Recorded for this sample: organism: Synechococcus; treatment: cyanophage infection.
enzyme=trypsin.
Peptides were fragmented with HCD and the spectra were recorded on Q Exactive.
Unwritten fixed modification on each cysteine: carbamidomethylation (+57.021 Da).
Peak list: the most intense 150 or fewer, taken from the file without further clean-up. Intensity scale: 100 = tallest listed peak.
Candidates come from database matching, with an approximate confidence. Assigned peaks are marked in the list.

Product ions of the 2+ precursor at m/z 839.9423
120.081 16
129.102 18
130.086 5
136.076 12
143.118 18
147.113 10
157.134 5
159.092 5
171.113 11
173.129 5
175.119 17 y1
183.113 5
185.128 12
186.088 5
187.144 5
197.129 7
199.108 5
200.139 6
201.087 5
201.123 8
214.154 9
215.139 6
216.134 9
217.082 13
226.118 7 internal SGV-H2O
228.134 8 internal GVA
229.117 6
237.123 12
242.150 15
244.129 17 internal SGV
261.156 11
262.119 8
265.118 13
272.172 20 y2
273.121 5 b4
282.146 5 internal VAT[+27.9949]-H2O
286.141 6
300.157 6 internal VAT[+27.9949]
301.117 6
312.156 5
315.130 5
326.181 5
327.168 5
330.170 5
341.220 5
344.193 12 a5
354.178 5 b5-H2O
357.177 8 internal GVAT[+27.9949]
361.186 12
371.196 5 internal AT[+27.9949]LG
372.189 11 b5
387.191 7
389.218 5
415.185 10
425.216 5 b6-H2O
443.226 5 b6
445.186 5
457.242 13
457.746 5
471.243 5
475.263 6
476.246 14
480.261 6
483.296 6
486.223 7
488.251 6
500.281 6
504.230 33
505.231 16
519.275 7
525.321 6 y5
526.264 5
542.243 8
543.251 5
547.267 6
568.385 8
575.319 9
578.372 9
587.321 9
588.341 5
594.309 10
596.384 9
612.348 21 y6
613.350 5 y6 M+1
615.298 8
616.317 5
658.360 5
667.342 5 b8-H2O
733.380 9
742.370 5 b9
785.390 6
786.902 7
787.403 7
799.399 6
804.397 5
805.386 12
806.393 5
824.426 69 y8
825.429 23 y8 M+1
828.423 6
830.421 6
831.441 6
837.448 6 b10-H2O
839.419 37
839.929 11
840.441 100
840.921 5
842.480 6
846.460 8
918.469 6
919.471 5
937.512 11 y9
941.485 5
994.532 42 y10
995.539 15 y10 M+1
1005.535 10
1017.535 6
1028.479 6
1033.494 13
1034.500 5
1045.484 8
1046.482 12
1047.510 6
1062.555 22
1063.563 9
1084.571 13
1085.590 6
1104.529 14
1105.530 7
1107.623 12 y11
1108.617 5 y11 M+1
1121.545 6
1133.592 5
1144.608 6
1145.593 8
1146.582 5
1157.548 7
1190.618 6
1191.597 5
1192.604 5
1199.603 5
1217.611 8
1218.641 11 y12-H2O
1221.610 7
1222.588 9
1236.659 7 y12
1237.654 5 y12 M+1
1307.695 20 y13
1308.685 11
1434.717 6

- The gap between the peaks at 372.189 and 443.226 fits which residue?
  The distance between the peaks is 71.037, which fits the residue mass of alanine (A), 71.037.

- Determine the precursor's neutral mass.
  With 1.00728 as the proton mass, (m/z − 1.00728) × 2 = 1677.870 Da.

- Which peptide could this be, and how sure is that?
  - AGSGVAT[+27.9949]LGLPDSPGVPR: 90%